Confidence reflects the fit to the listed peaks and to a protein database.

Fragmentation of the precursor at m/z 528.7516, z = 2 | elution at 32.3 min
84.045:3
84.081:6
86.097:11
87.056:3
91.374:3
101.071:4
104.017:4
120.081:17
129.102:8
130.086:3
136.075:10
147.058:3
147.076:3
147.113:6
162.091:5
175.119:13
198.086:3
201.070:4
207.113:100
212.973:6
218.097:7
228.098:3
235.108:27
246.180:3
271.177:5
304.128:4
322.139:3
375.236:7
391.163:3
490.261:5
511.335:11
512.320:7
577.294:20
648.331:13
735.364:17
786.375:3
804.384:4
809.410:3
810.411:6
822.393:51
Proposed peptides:
1) SFSSASDLSR	99%
Mods: none
Molecular formula: C43H69N13O18
Share of listed intensity explained: 71%
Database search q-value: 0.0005
Source protein: Mitochondrial outer membrane protein SLC25A46 (SLC25A46, A0AAA9SRY9)
Precursor neutral mass: 1055.489 Da
What each peak is: 175.119 is y1 | 375.236 is y3 | 490.261 is y4 | 577.294 is y5 | 648.331 is y6 | 735.364 is y7 | 822.393 is y8 | 235.108 is b2 | 322.139 is b3 | 804.384 is y8-H2O | 304.128 is b3-H2O | 391.163 is b4-H2O | 207.113 is a2 | 86.097 is L/I immonium | 120.081 is F immonium

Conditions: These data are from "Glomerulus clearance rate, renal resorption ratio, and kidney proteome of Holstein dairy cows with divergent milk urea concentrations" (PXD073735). Organism(s): Bos taurus. Sample details: strain: German Holstein; material: kidney cortex and medulla; medium: total mixed ration, 15% crude protein. Digested with trypsin. Acquired on Q Exactive HF.